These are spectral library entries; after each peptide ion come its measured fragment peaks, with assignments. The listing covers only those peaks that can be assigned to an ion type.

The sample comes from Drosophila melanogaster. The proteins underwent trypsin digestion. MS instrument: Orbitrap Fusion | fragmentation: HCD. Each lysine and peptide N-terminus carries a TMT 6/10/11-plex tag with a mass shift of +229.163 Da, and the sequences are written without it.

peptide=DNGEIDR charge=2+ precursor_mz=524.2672
158.092 [17] "y1-NH3"; 175.119 [100] "y1"; 230.170 [75] "whole tag";
273.119 [10] "y2-NH3"; 301.114 [5] "int(NGE)"; 345.197 [51] "b1";
403.229 [11] "y3"; 459.240 [6] "b2"; 516.260 [10] "b3";
589.294 [4] "y5"; 617.309 [12] "a4"; 645.304 [39] "b4";
686.309 [9] "y6-NH3"; 703.336 [55] "y6"; 758.387 [6] "b5";
873.418 [17] "b6"
ID confidence: 99%

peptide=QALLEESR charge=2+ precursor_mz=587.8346
158.092 [24] "y1-NH3"; 175.119 [61] "y1"; 230.170 [100] "whole tag";
243.134 [6] "int(LE)"; 245.124 [15] "y2-NH3"; 262.151 [80] "y2";
330.233 [22] "a1"; 358.228 [45] "b1"; 391.193 [19] "y3";
401.270 [8] "a2"; 429.265 [43] "b2"; 514.354 [8] "a3";
520.236 [6] "y4"; 542.349 [64] "b3"; 578.829 [8] "precursor-H2O++";
633.320 [10] "y5"; 655.434 [42] "b4"; 746.404 [11] "y6";
756.481 [6] "a5"; 784.476 [45] "b5"; 817.442 [28] "y7";
913.519 [22] "b6"
ID confidence: 99%

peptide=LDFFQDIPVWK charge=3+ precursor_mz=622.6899
120.081 [27] "immonium F"; 159.092 [6] "immonium W"; 169.134 [36] "int(PV-CO)";
197.129 [14] "int(PV)"; 216.098 [1] "int(QD-CO)"; 230.171 [21] "whole tag";
244.093 [10] "int(QD)"; 273.168 [3] "y2-NH3++"; 276.135 [3] "int(FQ)";
315.260 [4] "a1"; 343.255 [8] "b1"; 376.276 [36] "y1";
379.742 [9] "y4++"; 383.208 [1] "int(PVW)"; 391.162 [3] "int(FQD)";
458.282 [41] "b2"; 545.330 [2] "y2-NH3"; 562.356 [100] "y2";
577.357 [7] "a3"; 605.352 [61] "b3"; 661.426 [22] "y3";
724.426 [8] "a4"; 752.421 [27] "b4"; 758.479 [64] "y4";
852.486 [2] "a5"; 880.480 [7] "b5"; 978.482 [2] "b6-NH3";
995.508 [59] "b6"; 1080.598 [1] "a7"; 1108.593 [3] "b7"
ID confidence: 99%

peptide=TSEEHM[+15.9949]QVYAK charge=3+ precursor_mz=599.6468
136.076 [4] "immonium Y"; 230.171 [25] "whole tag"; 249.099 [3] "int(EH-H2O)";
267.109 [4] "int(EH)"; 276.102 [6] "int(M[+15.9949]Q)"; 331.219 [5] "b1";
375.171 [4] "int(M[+15.9949]QV)"; 376.277 [36] "y1"; 398.196 [6] "b5-H2O++";
407.202 [85] "b5++"; 418.251 [6] "b2"; 447.314 [54] "y2";
480.720 [27] "b6++"; 519.299 [9] "a3"; 544.750 [15] "b7++";
547.294 [32] "b3"; 578.316 [6] "precursor-CH4SO+++"; 594.284 [2] "b8++";
610.378 [91] "y3"; 648.343 [22] "a4"; 658.327 [3] "b4-H2O";
676.338 [100] "b4"; 709.448 [33] "y4"; 785.403 [10] "a5";
813.398 [18] "b5"; 820.480 [11] "y5-NH3"; 837.507 [15] "y5";
896.435 [4] "b6-CH4SO"; 920.544 [8] "y6-CH4SO"
ID confidence: 99%

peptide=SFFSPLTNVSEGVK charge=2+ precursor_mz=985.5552
120.081 [4] "immonium F"; 183.149 [5] "int(PL-CO)"; 211.144 [6] "int(PL)";
230.170 [100] "whole tag"; 289.207 [10] "a1"; 312.192 [4] "int(PLT)";
317.202 [35] "b1"; 376.275 [61] "y1"; 426.235 [6] "int(PLTN)";
436.275 [18] "a2"; 446.260 [4] "b2-H2O"; 464.270 [37] "b2";
475.344 [8] "y2"; 525.303 [5] "int(PLTNV)"; 532.365 [33] "y3";
583.344 [20] "a3"; 611.339 [40] "b3"; 661.408 [12] "y4";
670.376 [15] "a4"; 680.360 [9] "b4-H2O"; 698.371 [43] "b4";
748.440 [31] "y5"; 847.508 [9] "y6"; 880.513 [6] "a6";
908.509 [11] "b6"; 961.551 [10] "y7"; 977.048 [5] "precursor-NH3++";
1009.555 [8] "b7"; 1062.600 [10] "y8"; 1123.598 [12] "b8";
1124.601 [12] "b8 isotope"; 1222.666 [6] "b9"; 1223.670 [6] "b9 isotope";
1272.734 [15] "y10"; 1273.738 [17] "y10 isotope"; 1359.768 [6] "y11";
1360.770 [6] "y11 isotope"
ID confidence: 99%